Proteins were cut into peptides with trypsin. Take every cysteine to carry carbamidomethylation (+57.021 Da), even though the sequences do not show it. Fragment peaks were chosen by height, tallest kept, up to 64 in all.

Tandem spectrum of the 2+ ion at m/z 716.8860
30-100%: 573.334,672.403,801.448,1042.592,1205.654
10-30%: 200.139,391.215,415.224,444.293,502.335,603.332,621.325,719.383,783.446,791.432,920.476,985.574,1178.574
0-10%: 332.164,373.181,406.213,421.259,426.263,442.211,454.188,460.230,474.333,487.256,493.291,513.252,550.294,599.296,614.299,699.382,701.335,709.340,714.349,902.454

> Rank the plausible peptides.
#1 NLYGK(+56.03)EVEGVLR - good, 90%

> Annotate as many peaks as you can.
200.139 a2, 373.181 b3-H2O, 444.293 y4, 493.291 y8²⁺, 573.334 y5, 603.332 y10²⁺, 621.325 b11-NH3²⁺, 672.403 y6, 783.446 y7-H2O, 801.448 y7, 985.574 y8, 1042.592 y9, 1205.654 y10

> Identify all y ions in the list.
y4, y5, y6, y7, y8, y9 and y10.

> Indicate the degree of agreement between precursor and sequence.
The calculated value is m/z 716.8934, and the resulting error is -10.3 ppm.

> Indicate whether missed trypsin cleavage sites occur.
No site was missed.

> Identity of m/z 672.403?
The ion y6 accounts for m/z 672.403: the last 6 residues (VEGVLR), charge 1+.